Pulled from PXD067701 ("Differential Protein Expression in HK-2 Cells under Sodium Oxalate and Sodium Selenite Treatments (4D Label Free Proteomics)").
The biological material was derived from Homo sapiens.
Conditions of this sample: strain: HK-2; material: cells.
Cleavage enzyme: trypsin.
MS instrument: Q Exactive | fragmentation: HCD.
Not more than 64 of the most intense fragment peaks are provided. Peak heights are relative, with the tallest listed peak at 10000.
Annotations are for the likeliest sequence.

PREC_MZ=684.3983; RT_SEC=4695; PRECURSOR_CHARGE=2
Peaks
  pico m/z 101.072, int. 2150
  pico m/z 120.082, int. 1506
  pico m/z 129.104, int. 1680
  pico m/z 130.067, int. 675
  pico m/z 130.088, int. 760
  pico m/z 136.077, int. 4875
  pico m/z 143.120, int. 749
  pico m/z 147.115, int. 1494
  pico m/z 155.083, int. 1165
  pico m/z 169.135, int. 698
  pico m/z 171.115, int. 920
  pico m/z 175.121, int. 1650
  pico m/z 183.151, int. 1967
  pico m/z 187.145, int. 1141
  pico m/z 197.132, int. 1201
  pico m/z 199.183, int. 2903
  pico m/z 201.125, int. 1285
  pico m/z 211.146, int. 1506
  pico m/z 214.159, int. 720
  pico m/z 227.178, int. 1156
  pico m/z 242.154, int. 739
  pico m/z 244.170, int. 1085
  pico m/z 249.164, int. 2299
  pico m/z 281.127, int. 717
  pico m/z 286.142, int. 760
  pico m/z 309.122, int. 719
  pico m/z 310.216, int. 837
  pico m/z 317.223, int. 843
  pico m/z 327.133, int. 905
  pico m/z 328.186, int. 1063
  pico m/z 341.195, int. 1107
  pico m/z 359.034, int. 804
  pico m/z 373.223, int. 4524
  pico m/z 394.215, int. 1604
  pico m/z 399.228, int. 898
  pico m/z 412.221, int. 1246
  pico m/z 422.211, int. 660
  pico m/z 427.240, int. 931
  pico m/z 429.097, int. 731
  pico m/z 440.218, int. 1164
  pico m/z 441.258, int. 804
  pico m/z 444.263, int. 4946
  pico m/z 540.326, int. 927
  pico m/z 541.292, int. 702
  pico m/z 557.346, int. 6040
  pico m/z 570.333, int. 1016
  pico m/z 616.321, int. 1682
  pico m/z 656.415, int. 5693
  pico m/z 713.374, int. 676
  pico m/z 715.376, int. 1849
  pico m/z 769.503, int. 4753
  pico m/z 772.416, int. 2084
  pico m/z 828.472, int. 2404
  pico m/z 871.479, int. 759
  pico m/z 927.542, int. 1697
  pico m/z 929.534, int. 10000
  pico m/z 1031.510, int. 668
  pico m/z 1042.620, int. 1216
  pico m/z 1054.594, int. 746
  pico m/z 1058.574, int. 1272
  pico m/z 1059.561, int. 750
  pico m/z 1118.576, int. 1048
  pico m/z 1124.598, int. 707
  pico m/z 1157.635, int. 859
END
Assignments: 175.12 (y1) | 616.32 (y5) | 715.38 (y6) | 828.47 (y7) | 927.54 (y8) | 1058.57 (y9) | 1157.64 (y10) | 211.15 (b2) | 310.22 (b3) | 441.26 (b4) | 540.33 (b5) | 183.15 (a2) | 101.07 (immonium Q)
Hits:
1) LPVMVIVTPQDR [strong]
Chemical formula: C61H106N16O17S
Theoretical neutral mass: 1366.7643 Da
Error: +13.0 ppm
Bonds covered: 7 of 11
Species: Homo sapiens
Neutral mass: 1366.782 Da
Order not shown by the fragments: L1-P2, T8-D11